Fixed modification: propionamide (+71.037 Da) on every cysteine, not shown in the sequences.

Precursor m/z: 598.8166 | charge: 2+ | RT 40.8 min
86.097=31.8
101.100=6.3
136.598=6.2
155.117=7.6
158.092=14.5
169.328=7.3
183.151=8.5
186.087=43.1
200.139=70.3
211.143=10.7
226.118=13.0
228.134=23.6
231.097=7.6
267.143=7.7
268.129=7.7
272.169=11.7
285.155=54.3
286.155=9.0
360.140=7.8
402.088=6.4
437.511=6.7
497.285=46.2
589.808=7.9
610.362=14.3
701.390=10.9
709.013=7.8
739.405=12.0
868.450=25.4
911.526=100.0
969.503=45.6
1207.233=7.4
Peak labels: 272.169 [y_2 +PR], 497.285 [y_4 +PQ], 610.362 [y_5 +L], 739.405 [y_6 +E], 868.450 [y_7 +E], 969.503 [y_8 +T], 228.134 [b_2 +NL], 158.092 [y_1-NH3], 200.139 [a_2], 589.808 [p-H2O 2+], 183.151 [internal LP-CO], 211.143 [internal LP], 226.118 [internal PQ], 231.097 [internal TE], 360.140 [internal TEE], 86.097 [imm L/I]
Suggested sequence: NLTEELPQPR, secure
Formula: C51H85N15O18; Theoretical neutral mass: 1195.6197 Da; Share of listed intensity explained: 55%; Cleavages seen: 6 of 9; Species: Bos taurus; Precursor neutral mass: 1195.619 Da; Stretches of unproven order: N1-L2, P7-Q8, P9-R10

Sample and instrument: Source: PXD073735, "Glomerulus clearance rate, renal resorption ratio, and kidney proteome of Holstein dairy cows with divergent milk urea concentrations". Sample species: Bos taurus. Conditions of this sample: strain: German Holstein; material: kidney cortex and medulla; medium: total mixed ration, 15% crude protein. Proteolytic enzyme: trypsin. Acquired on Q Exactive HF.